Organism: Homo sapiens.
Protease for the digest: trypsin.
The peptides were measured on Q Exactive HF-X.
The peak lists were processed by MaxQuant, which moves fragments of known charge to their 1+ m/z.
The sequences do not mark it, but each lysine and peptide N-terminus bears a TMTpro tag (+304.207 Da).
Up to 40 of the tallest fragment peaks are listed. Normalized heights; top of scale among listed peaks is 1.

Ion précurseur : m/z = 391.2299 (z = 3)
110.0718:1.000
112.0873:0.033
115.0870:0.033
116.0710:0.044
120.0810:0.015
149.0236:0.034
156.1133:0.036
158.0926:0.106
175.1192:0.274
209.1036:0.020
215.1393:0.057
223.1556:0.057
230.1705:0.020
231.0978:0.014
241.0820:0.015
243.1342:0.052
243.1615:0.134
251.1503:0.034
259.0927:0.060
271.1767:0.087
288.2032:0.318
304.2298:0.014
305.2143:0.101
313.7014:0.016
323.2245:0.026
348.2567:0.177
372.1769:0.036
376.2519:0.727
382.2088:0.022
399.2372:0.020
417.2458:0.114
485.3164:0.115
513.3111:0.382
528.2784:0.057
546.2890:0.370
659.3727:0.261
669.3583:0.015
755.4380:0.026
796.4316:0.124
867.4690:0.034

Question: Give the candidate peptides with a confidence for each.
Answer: AHIEELR (0.99)

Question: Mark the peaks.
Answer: 175.1192 -> y1, 288.2032 -> y2, 417.2458 -> y3, 546.2890 -> y4, 659.3727 -> y5, 796.4316 -> y6, 376.2519 -> b1, 513.3111 -> b2, 313.7014 -> b3^2, 755.4380 -> b4, 158.0926 -> y1-17, 271.1767 -> y2-17, 399.2372 -> y3-18, 528.2784 -> y4-18, 348.2567 -> a1, 485.3164 -> a2, 215.1393 -> int. IE-28, 223.1556 -> int. HI-28, 231.0978 -> int. EE-28, 241.0820 -> int. EE-18, 243.1342 -> int. IE, 251.1503 -> int. HI, 259.0927 -> int. EE, 372.1769 -> int. IEE, 110.0718 -> H immonium, 112.0873 -> R-17 immonium, 305.2143 -> whole tag

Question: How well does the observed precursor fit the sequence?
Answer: From the calculated m/z, 391.2300, an error of -0.2 ppm follows.

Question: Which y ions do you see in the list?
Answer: y1, y2, y3, y4, y5 and y6.